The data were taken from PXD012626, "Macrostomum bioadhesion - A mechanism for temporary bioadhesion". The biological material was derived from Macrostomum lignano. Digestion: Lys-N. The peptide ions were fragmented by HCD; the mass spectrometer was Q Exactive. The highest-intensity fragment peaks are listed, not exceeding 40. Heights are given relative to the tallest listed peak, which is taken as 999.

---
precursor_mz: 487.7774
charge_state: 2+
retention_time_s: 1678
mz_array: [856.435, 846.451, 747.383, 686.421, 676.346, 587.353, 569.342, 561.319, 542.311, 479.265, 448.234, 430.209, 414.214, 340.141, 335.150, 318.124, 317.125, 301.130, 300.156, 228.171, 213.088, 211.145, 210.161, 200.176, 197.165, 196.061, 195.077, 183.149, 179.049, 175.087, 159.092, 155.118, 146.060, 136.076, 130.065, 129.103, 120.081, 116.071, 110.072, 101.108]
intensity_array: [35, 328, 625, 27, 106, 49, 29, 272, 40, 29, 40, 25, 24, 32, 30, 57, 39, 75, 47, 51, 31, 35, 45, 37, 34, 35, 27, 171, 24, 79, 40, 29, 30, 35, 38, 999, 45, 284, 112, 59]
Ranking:
* KVADLLRC(+57.02) (confidence 0.99)
Modifications: carbamidomethylation on C8
Theoretical neutral mass: 973.5379 Da
Precursor error: +2.4 ppm
Explained intensity: 43%
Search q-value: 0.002
Specificity: one end was not made by the enzyme
Order taken from the database: none
Identified fragments: a1 101.108; y1 179.049; a2 200.176; b2-H2O 210.161; b2-NH3 211.145; b2 228.171; ADL internal 300.156; y2-NH3 318.124; y2 335.150; y3 448.234; precursor-NH3(2+) 479.265; y4 561.319; y5 676.346; y6 747.383; y7 846.451